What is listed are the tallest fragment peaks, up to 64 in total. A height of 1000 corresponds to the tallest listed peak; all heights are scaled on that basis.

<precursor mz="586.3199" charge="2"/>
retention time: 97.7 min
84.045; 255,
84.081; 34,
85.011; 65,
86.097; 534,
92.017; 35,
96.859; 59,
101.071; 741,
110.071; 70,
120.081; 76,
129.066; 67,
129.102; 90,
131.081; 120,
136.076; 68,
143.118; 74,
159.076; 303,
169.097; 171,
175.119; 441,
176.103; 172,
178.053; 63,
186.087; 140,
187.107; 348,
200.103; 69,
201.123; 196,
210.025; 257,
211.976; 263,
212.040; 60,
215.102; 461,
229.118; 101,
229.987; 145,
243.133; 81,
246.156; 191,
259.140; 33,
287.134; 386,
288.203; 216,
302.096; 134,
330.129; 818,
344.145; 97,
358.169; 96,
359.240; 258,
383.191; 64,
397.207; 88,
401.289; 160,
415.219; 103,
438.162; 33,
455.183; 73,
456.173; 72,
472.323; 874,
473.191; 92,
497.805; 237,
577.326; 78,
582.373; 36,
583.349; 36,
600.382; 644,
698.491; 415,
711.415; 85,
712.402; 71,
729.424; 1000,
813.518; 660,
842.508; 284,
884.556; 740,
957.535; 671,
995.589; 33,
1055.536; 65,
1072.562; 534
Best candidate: VDDLEQAILR (confidence 0.99)
Mods: none
Formula: C50H86N14O18
Theoretical neutral mass: 1170.6245 Da
Intensity explained: 59%
Bonds covered: 9 of 9
Protein: Glutamate-pyruvate aminotransferase AlaA (PA2828, Q9I015)
Residues: 384-393
Measured neutral mass: 1170.625 Da
Residues the ladder does not order: none
Peak annotations: y1 = 175.119; y2 = 288.203; y3 = 401.289; y4 = 472.323; y5 = 600.382; y6 = 729.424; y7 = 842.508; y8 = 957.535; y9 = 1072.562; b2 = 215.102; b3 = 330.129; y6-18 = 711.415; y6-17 = 712.402; y9-17 = 1055.536; a2 = 187.107; internal QA = 200.103; internal DL-28 = 201.123; internal DL = 229.118; internal LE = 243.133; internal DDL = 344.145; internal DDLE = 473.191; E-18 immonium = 84.045; L/I immonium = 86.097; Q immonium = 101.071
Probable second peptide in the scan: TGQADLILLAR, 2+, precursor 585.85. Ions: b2 = 159.076; y2 = 246.156; b3 = 287.134; b4 = 358.169; y3 = 359.240; y6 = 698.491; y7 = 813.518; y8 = 884.556

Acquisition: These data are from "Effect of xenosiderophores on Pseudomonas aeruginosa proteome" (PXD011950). In terms of species, the sample is from Pseudomonas aeruginosa PAO1. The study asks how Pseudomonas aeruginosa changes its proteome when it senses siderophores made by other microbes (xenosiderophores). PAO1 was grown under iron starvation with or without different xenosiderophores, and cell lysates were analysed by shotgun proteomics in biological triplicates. The sample: strain: PAO1; material: cell lysate; medium: iron-starvation medium. Cleaved with trypsin. The spectra were recorded on Q Exactive.